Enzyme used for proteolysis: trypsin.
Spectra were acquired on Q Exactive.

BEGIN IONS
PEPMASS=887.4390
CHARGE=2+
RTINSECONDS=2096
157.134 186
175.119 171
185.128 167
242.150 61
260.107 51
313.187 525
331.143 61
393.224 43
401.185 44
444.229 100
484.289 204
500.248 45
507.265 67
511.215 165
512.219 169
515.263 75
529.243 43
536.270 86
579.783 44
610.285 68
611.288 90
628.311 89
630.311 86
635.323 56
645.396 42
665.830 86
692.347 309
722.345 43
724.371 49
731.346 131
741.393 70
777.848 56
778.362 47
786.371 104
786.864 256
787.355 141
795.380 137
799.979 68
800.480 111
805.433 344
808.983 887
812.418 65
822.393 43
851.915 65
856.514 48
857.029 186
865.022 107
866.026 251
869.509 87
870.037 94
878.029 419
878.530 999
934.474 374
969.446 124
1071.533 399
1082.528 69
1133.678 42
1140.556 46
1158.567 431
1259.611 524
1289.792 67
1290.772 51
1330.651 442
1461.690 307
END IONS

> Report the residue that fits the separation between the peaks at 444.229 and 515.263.
With a residue mass of 71.037, alanine (A) matches the gap of 71.034.

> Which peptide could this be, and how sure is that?
ALQMATSHELGQNFAR (firm)

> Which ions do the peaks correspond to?
175.119 → y1 +R
393.224 → y3 +FA
507.265 → y4 +N
635.323 → y5 +Q
692.347 → y6 +G
805.433 → y7 +L
934.474 → y8 +E
1071.533 → y9 +H
536.270 → y9(2+)
1158.567 → y10 +S
579.783 → y10(2+)
1259.611 → y11 +T
630.311 → y11(2+)
1330.651 → y12 +A
665.830 → y12(2+)
1461.690 → y13 +M
731.346 → y13(2+)
795.380 → y14(2+) +Q
851.915 → y15(2+) +L
185.128 → b2 +AL
313.187 → b3 +Q
444.229 → b4 +M
515.263 → b5 +A
969.446 → b9
1082.528 → b10 +L
1140.556 → y10-H2O
722.345 → y13-H2O(2+)
786.371 → y14-H2O(2+)
786.864 → y14-NH3(2+)
822.393 → b8-H2O
157.134 → a2
242.150 → int. LQ
260.107 → int. QM
331.143 → int. QMA